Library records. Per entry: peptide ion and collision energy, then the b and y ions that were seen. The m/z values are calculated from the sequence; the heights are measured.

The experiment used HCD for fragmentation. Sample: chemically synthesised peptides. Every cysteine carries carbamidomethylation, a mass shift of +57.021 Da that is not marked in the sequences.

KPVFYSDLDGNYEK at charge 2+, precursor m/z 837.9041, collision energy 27
147.113	2	y1
226.155	2	b2
276.155	2	y2
325.223	3	b3
439.219	1	y3
472.292	3	b4
610.283	6	y5
635.355	2	b5
722.387	1	b6
725.310	1	y6
725.330	1	y12++
773.857	5	y13++
837.414	22	b7
838.394	100	y7
950.498	1	b8
953.421	1	y8
1040.453	4	y9
1065.525	4	b9
1203.516	3	y10
1236.589	2	b11
1350.585	5	y11
1399.653	1	b12
1449.653	2	y12
1528.695	1	b13
1546.706	2	y13

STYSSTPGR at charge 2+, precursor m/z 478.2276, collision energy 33
175.119	14	y1
189.087	9	b2
329.193	12	y3
430.241	7	y4
517.273	26	y5
604.305	100	y6
767.368	30	y7

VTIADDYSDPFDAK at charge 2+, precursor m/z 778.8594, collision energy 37
147.113	6	y1
201.123	46	b2
218.150	21	y2
314.207	3	b3
333.177	22	y3
385.245	2	b4
480.245	8	y4
577.298	100	y5
692.325	6	y6
779.357	8	y7
942.420	6	y8
1057.447	5	y9
1172.474	5	y10
1243.511	8	y11

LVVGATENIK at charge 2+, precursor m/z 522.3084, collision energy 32
147.113	11	y1
213.160	71	b2
260.197	2	y2
312.228	3	b3
374.240	9	y3
416.232	6	y8++
503.282	6	y4
604.330	11	y5
675.367	14	y6
732.389	75	y7
831.457	100	y8
930.525	6	y9

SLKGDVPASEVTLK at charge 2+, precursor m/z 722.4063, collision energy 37
147.113	36	y1
201.123	14	b2
260.197	25	y2
329.218	3	b3
349.198	3	b7++
361.245	43	y3
384.716	2	b8++
386.240	15	b4
422.742	2	y8++
460.313	29	y4
492.753	5	b10++
501.267	30	b5
558.301	1	y11++
589.356	8	y5
592.812	1	b12++
600.335	26	b6
622.348	24	y12++
676.388	15	y6
697.388	1	b7
747.425	8	y7
768.425	4	b8
844.477	100	y8
855.457	5	b9
943.546	18	y9
984.500	13	b10
1058.573	7	y10
1083.568	1	b11
1115.594	37	y11
1184.616	1	b12
1243.689	7	y12

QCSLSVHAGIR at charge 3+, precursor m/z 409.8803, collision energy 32
175.119	23	y1
277.164	100	y5++
326.698	13	y6++
345.224	31	y3
370.214	42	y7++
416.262	92	y4
426.756	10	y8++
470.272	12	y9++
550.287	2	y10++
553.320	67	y5
652.389	16	y6
739.421	45	y7
852.505	3	y8
939.537	2	y9

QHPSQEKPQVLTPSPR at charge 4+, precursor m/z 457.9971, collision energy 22
175.119	1	y1
228.632	34	y4++
266.125	5	b2
272.172	4	y2
279.156	7	y5++
289.638	1	b5++
354.177	3	b9+++
359.204	5	y3
387.200	5	b10+++
424.895	3	b11+++
456.257	100	y4
458.577	76	b12+++
466.733	1	b8++
521.954	2	y14+++
530.762	15	b9++
557.304	35	y5
561.835	1	y10++
578.268	1	b5
580.296	69	b10++
626.356	1	y11++
636.838	28	b11++
670.388	3	y6
687.362	7	b12++
707.311	2	b6
782.428	1	y14++

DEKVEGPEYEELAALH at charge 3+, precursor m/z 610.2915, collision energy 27
156.077	87	y1
206.121	1	y4++
245.077	19	b2
262.663	7	y5++
269.161	37	y2
327.184	3	y6++
329.656	2	b6++
340.198	45	y3
373.172	8	b3
378.182	10	b7++
391.706	3	y7++
411.235	100	y4
442.703	22	b8++
472.240	20	b4
473.237	26	y8++
524.235	12	b9++
524.319	75	y5
586.285	9	y10++
588.756	13	b10++
601.283	49	b5
614.796	10	y11++
653.362	83	y6
658.304	39	b6
709.820	2	b12++
745.338	1	b13++
755.357	3	b7
782.404	50	y7
792.899	9	y14++
884.400	75	b8
945.468	26	y8
1047.463	19	b9
1074.510	4	y9
1176.505	8	b10
1305.548	9	b11

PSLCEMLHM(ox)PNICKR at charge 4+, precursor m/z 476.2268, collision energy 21
175.119	8	y1
185.092	10	b2
357.844	9	y8+++
394.216	10	y6++
439.219	8	y10+++
463.245	26	y3
535.577	28	y12+++
536.263	40	y8++
573.272	67	y13+++
587.249	22	b5
592.805	19	y9++
602.282	100	y14+++
658.325	17	y10++
663.786	20	b11++
722.846	10	y11++
787.424	15	y6
802.862	33	y12++

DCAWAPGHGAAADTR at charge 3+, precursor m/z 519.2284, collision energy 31
175.119	3	y1
276.065	28	b2
276.167	29	y2
347.102	14	b3
399.696	20	y8++
428.207	7	y9++
462.231	7	y4
476.733	100	y10++
512.252	54	y11++
533.181	2	b4
533.268	3	y5
605.292	23	y12++
640.810	24	y13++
661.326	28	y7
855.407	9	y9
952.460	19	y10
1023.497	3	y11

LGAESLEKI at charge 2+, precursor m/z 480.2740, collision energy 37
132.102	14	y1
171.113	100	b2
242.150	24	b3
260.197	85	y2
389.239	32	y3
458.225	12	b5
502.324	10	y4
589.356	37	y5
718.398	15	y6
789.435	17	y7
828.446	14	b8
846.457	62	y8

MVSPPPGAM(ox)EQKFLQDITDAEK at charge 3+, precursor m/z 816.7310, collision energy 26
147.113	3	y1
231.116	26	b2
276.155	2	y2
318.148	14	b3
347.193	5	y3
415.201	2	b4
460.222	2	y8++
462.219	2	y4
563.267	4	y5
676.351	6	y6
718.375	2	y12++
791.378	4	y7
919.437	6	y8
920.443	5	y16++
968.970	36	y17++
1017.496	100	y18++
1032.521	4	y9
1066.022	62	y19++
1109.538	65	y20++
1159.073	4	y21++
1179.589	4	y10
1307.684	2	y11

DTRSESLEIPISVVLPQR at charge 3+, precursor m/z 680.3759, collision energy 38
175.119	23	y1
217.082	3	b2
373.183	3	b3
400.230	26	y3
504.814	1	y9++
513.314	17	y4
589.258	2	b5
612.383	32	y5
676.290	8	b6
711.451	14	y6
789.374	14	b7
798.483	76	y7
911.567	15	y8
918.416	100	b8
1008.620	43	y9
1031.500	32	b9

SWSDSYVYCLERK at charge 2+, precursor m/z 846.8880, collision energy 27
274.119	68	b2
303.214	28	y2
432.257	18	y3
476.178	16	b4
545.341	14	y4
563.210	10	b5
609.303	27	y9++
666.816	12	y10++
705.371	42	y5
710.332	92	y11++
803.372	25	y12++
825.341	13	b7
868.435	90	y6
967.503	74	y7
1130.566	38	y8
1217.598	46	y9
1332.625	29	y10
1419.657	100	y11